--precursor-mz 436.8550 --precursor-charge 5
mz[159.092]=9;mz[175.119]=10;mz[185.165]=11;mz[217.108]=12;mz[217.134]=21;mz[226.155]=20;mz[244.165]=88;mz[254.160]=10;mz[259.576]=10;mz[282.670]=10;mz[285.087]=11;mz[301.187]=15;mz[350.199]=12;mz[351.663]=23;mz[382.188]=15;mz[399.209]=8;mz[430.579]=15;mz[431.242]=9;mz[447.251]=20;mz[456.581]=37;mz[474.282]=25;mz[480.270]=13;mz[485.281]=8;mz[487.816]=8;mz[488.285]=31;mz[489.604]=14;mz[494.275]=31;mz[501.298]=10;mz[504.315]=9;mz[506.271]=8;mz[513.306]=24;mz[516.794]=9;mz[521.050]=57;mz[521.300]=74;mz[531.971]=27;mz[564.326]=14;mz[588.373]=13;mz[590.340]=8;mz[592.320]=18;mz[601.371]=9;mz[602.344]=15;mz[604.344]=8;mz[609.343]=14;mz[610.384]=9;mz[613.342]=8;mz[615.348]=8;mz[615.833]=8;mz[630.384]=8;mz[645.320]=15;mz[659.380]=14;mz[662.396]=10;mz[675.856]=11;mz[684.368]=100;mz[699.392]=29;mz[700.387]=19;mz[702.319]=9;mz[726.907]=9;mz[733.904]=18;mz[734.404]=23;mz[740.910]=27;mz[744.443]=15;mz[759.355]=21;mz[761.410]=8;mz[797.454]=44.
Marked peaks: 244.17 (y2) | 488.29 (y4) | 601.37 (y5) | 301.19 (y5(2+)) | 610.38 (y10(2+)) | 615.83 (b11(2+)) | 733.90 (b13(2+)) | 489.60 (b13(3+)) | 226.16 (y2-18) | 217.13 (b4-17(2+)) | 734.40 (b13(2+) isotope)
Hits:
1. VPRPTEGSHLRVHILPFPK | 90%
Modified residues: none
Molecular formula: C101H162N30O24
Cleavages seen: 6 of 18
Protein: Myotubularin-related protein 13 (Sbf2, E9PXF8)
Protein positions: 477-495
Measured neutral mass: 2179.239 Da

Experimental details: This one is from Mus musculus. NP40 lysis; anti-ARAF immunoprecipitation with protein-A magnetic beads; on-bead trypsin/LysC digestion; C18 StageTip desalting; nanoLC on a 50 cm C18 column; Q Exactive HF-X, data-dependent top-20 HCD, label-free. Digestion of the proteins employed trypsin. The spectra come from Q Exactive HF-X, and fragmentation was by HCD.